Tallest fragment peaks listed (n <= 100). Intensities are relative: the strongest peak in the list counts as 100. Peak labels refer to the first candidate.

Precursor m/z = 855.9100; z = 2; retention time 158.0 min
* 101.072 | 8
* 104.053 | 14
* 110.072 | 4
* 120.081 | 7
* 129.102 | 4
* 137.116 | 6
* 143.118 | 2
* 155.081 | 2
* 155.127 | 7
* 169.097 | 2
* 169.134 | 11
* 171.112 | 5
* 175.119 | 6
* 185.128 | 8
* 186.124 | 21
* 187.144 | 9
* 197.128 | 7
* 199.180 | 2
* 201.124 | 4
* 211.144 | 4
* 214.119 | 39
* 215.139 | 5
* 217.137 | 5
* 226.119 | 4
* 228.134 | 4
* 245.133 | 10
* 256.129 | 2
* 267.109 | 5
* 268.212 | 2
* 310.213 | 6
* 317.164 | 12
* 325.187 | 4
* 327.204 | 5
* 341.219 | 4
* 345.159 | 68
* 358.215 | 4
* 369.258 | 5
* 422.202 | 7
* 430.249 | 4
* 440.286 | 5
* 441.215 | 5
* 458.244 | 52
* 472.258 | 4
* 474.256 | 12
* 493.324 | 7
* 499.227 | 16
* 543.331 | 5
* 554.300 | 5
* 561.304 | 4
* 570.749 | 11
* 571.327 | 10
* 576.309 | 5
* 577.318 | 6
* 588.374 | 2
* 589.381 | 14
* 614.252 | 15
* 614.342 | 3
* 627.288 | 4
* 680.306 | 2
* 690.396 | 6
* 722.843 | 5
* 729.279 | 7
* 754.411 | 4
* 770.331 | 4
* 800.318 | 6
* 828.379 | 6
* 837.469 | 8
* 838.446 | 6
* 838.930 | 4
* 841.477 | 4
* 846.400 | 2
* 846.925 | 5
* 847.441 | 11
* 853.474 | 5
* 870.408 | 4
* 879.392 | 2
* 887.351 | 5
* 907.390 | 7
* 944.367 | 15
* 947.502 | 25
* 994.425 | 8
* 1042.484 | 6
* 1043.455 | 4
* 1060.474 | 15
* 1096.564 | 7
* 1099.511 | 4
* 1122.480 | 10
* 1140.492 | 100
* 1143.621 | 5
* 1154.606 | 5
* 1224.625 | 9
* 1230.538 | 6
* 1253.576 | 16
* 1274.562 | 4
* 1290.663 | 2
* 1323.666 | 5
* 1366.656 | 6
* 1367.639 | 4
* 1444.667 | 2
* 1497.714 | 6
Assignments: 499.23 y5, 614.25 y6, 729.28 y7, 800.32 y8, 887.35 y9, 944.37 y10, 1140.49 y12, 570.75 y12 2+, 1253.58 y13, 627.29 y13 2+, 1366.66 y14, 1497.71 y15, 214.12 b2, 345.16 b3, 458.24 b4, 571.33 b5, 1122.48 y12-H2O, 441.22 b4-NH3, 554.30 b5-NH3, 186.12 a2, 317.16 a3, 430.25 a4, 543.33 a5, 169.13 int(PV-CO), 197.13 int(PV), 211.14 int(LP), 217.14 int(ML-CO), 245.13 int(ML), 310.21 int(LPV), 358.22 int(MLL), 101.07 imm Q, 104.05 imm M, 110.07 imm H
Proposed peptide: NVMLLPVGSADDGAHSQ (very high)
Modifications: none; Formula: C71H115N21O26S; Bonds covered: 10 of 16; Source protein: Cytosolic non-specific dipeptidase (CNDP2, Q96KP4); Organism: Homo sapiens; Residues whose order the peaks leave open: N1-V2, P6-V7, G13-Q17

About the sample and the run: Origin (species): Homo sapiens. Peptide fragmentation: HCD.